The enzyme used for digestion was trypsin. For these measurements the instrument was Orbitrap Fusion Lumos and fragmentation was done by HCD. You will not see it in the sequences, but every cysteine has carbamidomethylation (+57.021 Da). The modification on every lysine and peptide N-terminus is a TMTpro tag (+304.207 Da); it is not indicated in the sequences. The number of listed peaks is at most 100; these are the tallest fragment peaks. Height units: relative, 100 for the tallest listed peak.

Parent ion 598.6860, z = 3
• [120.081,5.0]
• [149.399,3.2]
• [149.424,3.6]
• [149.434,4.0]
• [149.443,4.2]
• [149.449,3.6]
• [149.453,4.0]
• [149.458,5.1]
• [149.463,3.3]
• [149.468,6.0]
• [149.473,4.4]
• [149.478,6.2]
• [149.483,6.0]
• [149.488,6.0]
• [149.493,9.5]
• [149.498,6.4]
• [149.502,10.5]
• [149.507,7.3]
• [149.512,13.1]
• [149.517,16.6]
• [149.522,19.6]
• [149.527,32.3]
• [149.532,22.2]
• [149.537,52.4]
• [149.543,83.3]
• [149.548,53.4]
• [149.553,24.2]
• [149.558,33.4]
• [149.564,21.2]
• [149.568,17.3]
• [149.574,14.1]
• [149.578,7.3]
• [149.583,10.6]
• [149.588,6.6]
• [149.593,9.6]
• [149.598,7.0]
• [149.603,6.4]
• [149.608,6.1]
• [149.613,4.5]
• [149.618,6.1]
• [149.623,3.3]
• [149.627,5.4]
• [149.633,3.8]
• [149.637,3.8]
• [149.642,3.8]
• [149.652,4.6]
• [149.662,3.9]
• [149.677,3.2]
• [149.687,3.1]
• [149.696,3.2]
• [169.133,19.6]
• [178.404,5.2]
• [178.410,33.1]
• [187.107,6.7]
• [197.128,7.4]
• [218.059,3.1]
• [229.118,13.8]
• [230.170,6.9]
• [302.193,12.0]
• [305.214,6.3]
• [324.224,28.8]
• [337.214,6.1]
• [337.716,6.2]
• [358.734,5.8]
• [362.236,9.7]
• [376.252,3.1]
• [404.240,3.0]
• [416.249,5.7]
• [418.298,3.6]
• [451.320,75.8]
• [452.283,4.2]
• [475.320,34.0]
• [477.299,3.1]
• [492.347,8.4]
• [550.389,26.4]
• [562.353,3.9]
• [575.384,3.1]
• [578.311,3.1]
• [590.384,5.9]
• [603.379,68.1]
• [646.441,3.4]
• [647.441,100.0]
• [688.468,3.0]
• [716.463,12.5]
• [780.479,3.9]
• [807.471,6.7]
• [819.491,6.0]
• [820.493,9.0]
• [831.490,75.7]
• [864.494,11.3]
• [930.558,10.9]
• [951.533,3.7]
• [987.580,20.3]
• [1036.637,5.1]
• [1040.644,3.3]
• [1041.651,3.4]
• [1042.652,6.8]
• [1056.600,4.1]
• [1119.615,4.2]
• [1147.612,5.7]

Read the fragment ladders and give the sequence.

The precursor at m/z 598.6860, charge 3+, has a neutral mass of 1793.036 Da.

y fragments, read from the C-terminus, starting with one water and one proton (19.018):
y1 451.320: +432.302 = K(+304.21)
y2 550.389: +99.069 = V
y3 647.441: +97.052 = P
y4 807.471: +160.030 = C(+57.02)
y5 864.494: +57.023 = G
Delta (MH+ - last y): 929.55 = an open gap

The b ladder begins at 1.007 (a proton) and is read from the N-terminus:
b1 362.236: +361.229 = G with the terminal +304.21
b2 475.320: +113.084 = L/I
b3 603.379: +128.059 = Q
b4 716.463: +113.084 = L/I
b5 831.490: +115.027 = D
b6 930.558: +99.068 = V
b7 987.580: +57.022 = G
b8 1147.612: +160.032 = C(+57.02)
Beyond the last b ion, up to the whole peptide (MH+, less water): 628.42 = an open gap

matched_peptide = GLQIDVGCPVK; calculated_mass = 1793.037 Da. Caveat: nothing in these steps tells L from I.

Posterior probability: 99%
Fragment ions: whole tag 305.214, y3^2+ 324.224, b1 362.236, y4^2+ 404.240, y1 451.320, b2 475.320, y2 550.389, a3 575.384, b3 603.379, y3 647.441, a4 688.468, b4 716.463, y4 807.471, b5 831.490, y5 864.494, b6 930.558, b7 987.580, a8 1119.615, b8 1147.612